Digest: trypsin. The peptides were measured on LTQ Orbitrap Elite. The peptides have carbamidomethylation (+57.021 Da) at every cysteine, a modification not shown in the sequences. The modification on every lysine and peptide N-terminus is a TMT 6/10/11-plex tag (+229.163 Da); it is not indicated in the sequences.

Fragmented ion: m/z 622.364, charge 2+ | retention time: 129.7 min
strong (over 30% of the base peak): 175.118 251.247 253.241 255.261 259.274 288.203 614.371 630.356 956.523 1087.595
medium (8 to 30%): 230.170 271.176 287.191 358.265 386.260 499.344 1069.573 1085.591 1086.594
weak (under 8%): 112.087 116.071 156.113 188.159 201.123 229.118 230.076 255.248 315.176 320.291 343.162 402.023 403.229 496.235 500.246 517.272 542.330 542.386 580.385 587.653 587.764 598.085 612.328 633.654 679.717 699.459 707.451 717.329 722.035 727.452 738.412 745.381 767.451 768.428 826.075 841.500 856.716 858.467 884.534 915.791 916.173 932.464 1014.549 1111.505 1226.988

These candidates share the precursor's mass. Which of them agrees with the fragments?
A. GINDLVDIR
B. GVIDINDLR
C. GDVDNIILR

The answer is B. A count of matched b and y ions gives 6 for A, 14 for B and 4 for C.

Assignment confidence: 0.99
Fragment assignments:
288.203	y2
614.371	b4
956.523	b7
175.118	y1
630.356	y5
386.260	b2
271.176	y2-NH3
358.265	a2
499.344	b3
287.191	b1
230.170	whole tag
727.452	b5
858.467	y7
745.381	y6
201.123	int(ID-CO)
343.162	int(DIN)
403.229	y3
229.118	int(ID)
841.500	b6
112.087	immonium R-NH3
699.459	a5
517.272	y4
230.076	int(ND)
500.246	y4-NH3